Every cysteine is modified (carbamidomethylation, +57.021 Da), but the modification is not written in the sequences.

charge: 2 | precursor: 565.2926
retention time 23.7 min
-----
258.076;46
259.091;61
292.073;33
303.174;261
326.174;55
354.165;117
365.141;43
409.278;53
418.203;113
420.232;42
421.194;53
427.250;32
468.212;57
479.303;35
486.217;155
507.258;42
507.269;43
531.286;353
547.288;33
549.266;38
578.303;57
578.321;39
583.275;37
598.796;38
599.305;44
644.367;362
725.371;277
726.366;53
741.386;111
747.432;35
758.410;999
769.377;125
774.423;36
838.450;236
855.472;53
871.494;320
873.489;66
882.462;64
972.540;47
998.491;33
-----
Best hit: [Acetyl]-DTINLLDQR (probable)
Modified residues: acetylation on the N-terminus
Chemical formula: C47H80N14O18
Error: -6.1 ppm
Backbone bonds with an ion: 7 of 8
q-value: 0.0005
Protein: Golgi membrane protein 1 (GOLM1, Q8NBJ4)
Observed mass: 1128.571 Da
Residues whose order the peaks leave open: Q8-R9
Peaks accounted for: b2 at 259.091; y2 at 303.174; b3-H2O at 354.165; y3 at 418.203; y7-H2O 2+ at 427.250; b4-H2O at 468.212; b4 at 486.217; y4 at 531.286; b5 at 599.305; y5 at 644.367; y6-NH3 at 741.386; y6 at 758.410; y7 at 871.494; y8 at 972.540

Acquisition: Sample source (organism): Homo sapiens. The enzyme used for digestion was trypsin. The experiment used Bruker Daltonics timsTOF series as its mass spectrometer.